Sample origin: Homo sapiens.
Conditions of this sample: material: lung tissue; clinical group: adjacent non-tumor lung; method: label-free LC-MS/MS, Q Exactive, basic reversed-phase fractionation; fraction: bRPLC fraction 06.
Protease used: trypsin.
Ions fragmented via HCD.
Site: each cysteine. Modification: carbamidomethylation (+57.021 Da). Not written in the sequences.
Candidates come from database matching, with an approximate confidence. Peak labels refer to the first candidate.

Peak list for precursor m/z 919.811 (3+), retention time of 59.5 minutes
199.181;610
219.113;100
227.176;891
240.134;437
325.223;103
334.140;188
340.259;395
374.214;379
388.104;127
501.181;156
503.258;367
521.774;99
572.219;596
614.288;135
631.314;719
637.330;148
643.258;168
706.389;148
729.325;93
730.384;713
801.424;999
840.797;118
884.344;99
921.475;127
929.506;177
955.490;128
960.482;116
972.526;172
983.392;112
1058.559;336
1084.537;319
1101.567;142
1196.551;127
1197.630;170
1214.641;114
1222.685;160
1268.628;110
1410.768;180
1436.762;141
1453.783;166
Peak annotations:
- a2+, 199.181
- b2+, 227.176
- PAA internal, 240.134
- b3+, 340.259
- y3+, 374.214
- y4+, 503.258
- y5-NH3+, 614.288
- y5+, 631.314
- y6+, 730.384
- y7+, 801.424
- y8-NH3+, 955.490
- y8+, 972.526
- y9-NH3+, 1084.537
- y9+, 1101.567
- y10-NH3+, 1197.630
- y10+, 1214.641
- y13-NH3+, 1436.762
- y13+, 1453.783
Peptide: LLLFSDGNSQGATPAAIEK[Carbamyl]AVQEAQR (confidence 90%)
Modified residues: carbamylation on K19 | Calculated mass: 2756.4093 Da | Measured neutral mass: 2756.411 Da